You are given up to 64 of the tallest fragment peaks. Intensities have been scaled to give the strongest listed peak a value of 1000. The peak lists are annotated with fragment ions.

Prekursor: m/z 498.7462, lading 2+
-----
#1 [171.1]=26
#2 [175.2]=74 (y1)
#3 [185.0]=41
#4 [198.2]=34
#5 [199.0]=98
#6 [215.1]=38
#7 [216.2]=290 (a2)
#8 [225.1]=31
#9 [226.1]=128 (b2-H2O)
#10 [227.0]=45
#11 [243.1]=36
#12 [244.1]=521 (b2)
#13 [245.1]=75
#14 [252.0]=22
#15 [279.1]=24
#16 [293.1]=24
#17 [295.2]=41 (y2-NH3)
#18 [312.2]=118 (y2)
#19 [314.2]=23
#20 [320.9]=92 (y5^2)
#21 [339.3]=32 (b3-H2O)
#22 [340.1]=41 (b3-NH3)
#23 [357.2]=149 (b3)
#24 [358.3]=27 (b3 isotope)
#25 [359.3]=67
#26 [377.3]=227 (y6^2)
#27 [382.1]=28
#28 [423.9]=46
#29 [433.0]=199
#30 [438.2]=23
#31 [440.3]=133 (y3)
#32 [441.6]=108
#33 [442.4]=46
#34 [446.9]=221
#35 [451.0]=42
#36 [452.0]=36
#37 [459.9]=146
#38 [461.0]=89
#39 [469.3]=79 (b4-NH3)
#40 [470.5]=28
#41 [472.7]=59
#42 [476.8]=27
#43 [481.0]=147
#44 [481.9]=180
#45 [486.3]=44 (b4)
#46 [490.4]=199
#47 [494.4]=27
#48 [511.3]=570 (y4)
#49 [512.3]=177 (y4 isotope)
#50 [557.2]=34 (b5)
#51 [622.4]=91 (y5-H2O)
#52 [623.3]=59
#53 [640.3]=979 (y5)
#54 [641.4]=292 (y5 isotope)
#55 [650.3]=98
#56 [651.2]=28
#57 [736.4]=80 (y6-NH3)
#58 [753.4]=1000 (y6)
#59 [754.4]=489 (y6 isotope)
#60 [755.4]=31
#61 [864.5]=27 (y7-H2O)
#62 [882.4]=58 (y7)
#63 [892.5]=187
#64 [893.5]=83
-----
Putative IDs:
1. NELEAQHR | 99%
Formula: C40H65N15O15 | Backbone bonds with an ion: 7 of 7 | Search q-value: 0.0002 | Order not fixed by the main ion series: none

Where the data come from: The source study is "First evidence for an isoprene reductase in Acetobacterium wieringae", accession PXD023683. Sample conditions: organism: enrichment culture (Acetobacterium wieringae and Comamonas sp.); material: cells; medium: H2/bicarbonate minimal medium; treatment: no isoprene; time: 10 days. Protein cleavage by trypsin. Spectra were recorded on Orbitrap Fusion Lumos using HCD fragmentation. MS2 resolution: low (0.5 m/z tolerance).